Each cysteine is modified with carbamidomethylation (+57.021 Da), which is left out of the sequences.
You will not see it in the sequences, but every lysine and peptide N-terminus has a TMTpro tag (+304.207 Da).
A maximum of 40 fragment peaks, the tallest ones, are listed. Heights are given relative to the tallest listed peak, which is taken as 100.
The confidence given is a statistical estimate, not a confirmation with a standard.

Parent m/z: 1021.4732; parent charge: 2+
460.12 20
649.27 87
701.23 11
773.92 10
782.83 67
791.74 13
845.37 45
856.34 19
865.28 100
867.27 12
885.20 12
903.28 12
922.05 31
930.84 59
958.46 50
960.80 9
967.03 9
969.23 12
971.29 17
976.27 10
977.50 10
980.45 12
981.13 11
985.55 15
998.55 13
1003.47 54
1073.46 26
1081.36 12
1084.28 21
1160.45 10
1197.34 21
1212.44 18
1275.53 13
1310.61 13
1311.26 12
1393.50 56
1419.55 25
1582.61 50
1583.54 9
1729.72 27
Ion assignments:
460.12: y3
649.27: b3
845.37: b5
958.46: b6
969.23: y8
1073.46: b7
1084.28: y9
1160.45: b8
1197.34: y10
1275.53: b9
1393.50: y12
1419.55: b11
1582.61: b12
1583.54: b12 iso1
1729.72: b13
Suggested sequence: NTEPVLDSDGSYFMY
Estimated confidence: 0.99
Mods: only the fixed ones
Calculated monoisotopic mass: 2040.9311 Da
Mass error: +0.4 ppm
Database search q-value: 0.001
Cleavage: one end was not made by the enzyme

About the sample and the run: The sample is from Homo sapiens. The digestion used trypsin. How were the spectra acquired? On Orbitrap Fusion Lumos, using CID. Expect fragment mass errors of up to 0.5 m/z.